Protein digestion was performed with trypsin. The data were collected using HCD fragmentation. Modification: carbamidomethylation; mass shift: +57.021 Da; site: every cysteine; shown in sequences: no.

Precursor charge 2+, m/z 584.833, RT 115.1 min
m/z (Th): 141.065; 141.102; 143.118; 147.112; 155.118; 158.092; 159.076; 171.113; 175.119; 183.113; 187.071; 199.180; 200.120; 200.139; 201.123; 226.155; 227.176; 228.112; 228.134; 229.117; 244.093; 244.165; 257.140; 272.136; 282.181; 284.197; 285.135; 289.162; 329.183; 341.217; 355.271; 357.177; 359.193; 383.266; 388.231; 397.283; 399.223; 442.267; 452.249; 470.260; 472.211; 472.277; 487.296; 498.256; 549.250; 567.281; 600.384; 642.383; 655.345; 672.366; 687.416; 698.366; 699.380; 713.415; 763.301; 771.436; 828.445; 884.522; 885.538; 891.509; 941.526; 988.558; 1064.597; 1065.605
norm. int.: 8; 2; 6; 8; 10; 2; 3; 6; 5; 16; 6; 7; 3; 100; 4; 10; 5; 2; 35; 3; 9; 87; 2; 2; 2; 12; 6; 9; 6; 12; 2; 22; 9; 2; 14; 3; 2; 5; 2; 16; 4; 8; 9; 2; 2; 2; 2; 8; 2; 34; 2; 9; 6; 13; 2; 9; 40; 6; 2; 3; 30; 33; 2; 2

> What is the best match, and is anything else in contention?
- NLIDAGILDPK 0.99

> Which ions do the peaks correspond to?
147.112: y1
244.165: y2
359.193: y3
472.277: y4
642.383: y6
713.415: y7
828.445: y8
941.526: y9
228.134: b2
341.217: b3
226.155: y2-H2O
567.281: b6-NH3
200.139: a2
143.118: internal GI-CO
171.113: internal GI
199.180: internal LI-CO
201.123: internal ID-CO
227.176: internal LI
229.117: internal ID
244.093: internal DAG
284.197: internal GIL
357.177: internal IDAG
399.223: internal GILD
Probably mixed in: ADYEFHPGFSLVVGGR (3+, m/z 584.29): y1 175.119, b2 187.071, y3 289.162, y4 388.231, y5 487.296, y6 600.384, y7 687.416, b6 763.301, y9 891.509, y10 988.558